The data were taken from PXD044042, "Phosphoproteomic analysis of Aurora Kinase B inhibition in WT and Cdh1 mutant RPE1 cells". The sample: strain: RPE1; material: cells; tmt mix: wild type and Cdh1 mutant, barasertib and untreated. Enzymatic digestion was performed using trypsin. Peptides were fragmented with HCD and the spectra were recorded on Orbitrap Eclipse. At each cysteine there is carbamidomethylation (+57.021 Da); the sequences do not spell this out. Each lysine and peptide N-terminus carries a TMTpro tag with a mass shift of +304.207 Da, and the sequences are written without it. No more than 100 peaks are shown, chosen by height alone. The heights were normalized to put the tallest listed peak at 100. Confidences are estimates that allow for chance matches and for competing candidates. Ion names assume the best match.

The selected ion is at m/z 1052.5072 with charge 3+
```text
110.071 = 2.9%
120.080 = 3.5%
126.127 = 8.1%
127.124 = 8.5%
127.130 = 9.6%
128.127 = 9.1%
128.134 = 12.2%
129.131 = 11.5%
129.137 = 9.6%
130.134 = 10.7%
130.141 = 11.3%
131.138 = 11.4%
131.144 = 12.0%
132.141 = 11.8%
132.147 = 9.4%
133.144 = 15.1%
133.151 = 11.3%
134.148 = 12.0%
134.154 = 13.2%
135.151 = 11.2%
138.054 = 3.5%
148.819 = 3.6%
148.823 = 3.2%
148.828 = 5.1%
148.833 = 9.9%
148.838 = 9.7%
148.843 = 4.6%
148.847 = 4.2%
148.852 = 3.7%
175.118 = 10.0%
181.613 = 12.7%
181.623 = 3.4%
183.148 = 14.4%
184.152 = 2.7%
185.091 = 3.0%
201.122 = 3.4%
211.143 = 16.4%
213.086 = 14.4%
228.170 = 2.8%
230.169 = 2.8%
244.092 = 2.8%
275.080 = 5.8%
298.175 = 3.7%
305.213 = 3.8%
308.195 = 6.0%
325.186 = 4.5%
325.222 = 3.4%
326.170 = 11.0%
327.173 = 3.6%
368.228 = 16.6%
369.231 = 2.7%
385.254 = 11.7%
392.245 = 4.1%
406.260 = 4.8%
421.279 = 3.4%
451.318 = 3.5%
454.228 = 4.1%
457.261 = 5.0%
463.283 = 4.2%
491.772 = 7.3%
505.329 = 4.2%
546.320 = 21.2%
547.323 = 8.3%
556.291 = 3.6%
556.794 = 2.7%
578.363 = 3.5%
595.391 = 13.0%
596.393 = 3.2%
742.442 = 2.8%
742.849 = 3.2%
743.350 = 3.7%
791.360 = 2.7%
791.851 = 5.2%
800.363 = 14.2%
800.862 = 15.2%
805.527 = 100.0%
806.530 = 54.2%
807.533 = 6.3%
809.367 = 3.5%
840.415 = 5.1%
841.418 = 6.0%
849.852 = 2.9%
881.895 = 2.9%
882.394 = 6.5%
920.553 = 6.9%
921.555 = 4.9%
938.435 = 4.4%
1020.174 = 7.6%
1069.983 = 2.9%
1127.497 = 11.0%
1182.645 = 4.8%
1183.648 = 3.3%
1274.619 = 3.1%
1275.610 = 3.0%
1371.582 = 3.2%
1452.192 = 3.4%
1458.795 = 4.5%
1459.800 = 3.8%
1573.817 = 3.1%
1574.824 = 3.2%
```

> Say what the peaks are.
y1 +R 175.118; y3 +PL 385.254; y5 +PI 595.391; y7 +PL 805.527; y8 +D 920.553; y10 +FD 1182.645; y12 +YL 1458.795; y13 +D 1573.817; b1 +T 406.260; b2 +V 505.329; b5++ +HRD 457.261; y3-NH3 368.228; y5-NH3 578.363; b6-H3PO4++ 491.772; b7-H3PO4++ 556.291; b10-H3PO4++ 742.849; b11-H3PO4++ 800.363; b12-H3PO4++ 881.895; b13-H3PO4++ 938.435; int PL-CO 183.148; int DP-CO 185.091; int PL 211.143; int DP 213.086; int PLP 308.195; int DPL 326.170; int PLPI 421.279; immonium H 110.071; immonium F 120.080; whole tag 305.213; reporter 126.127; reporter 127.124; reporter 127.130; reporter 128.127; reporter 128.134; reporter 129.131; reporter 129.137; reporter 130.134; reporter 130.141; reporter 131.138; reporter 131.144; reporter 132.141; reporter 132.147; reporter 133.144; reporter 133.151; reporter 134.148; reporter 134.154; reporter 135.151; int PL-CO isotope 184.152; int DPL isotope 327.173; y3-NH3 isotope 369.231; b7-H3PO4++ isotope 556.794; y5 isotope 596.393; b10-H3PO4++ isotope 743.350; b11-H3PO4++ isotope 800.862; y7 isotope 806.530; y7 2nd isotope 807.533; y8 isotope 921.555; y10 isotope 1183.648; y12 isotope 1459.800; y13 isotope 1574.824

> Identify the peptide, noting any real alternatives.
TVHRDS[Phospho]EEEDDYLFDDPLPIPLR
ID confidence: 99%
Could also be: nothing close

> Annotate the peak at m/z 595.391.
The m/z 595.391 peak is y5, meaning the last 5 residues (PIPLR), charge 1+.